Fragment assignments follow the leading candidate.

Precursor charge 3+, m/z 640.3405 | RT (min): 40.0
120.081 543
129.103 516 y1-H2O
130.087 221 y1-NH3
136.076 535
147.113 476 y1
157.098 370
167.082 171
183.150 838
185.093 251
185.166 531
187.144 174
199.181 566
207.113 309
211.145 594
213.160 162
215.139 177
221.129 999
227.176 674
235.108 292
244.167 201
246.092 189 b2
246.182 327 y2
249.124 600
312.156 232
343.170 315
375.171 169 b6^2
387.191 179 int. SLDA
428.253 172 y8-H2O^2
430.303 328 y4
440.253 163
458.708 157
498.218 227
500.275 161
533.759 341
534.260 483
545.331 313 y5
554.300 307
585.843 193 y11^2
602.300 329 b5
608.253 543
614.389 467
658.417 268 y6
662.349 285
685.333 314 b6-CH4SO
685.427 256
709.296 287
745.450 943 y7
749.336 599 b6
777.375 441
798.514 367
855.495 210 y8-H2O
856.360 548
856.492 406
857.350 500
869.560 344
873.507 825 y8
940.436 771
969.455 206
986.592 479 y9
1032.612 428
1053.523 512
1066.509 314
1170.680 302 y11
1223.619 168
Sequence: MNKEVM[+15.9949]PSIQSLDALVK
Assignment confidence: secure, 99%
PTMs: oxidation on M6 | Formula: C82H143N21O27S2 | Theoretical neutral mass: 1917.9904 Da | Bonds covered: 11 of 16 | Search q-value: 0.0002 | Order not shown by the fragments: M1-N2, K3-V5, P7-S8, A14-L15

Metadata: The analysed material came from Homo sapiens. Protein digestion was performed with trypsin. The instrument used was Orbitrap Fusion Lumos.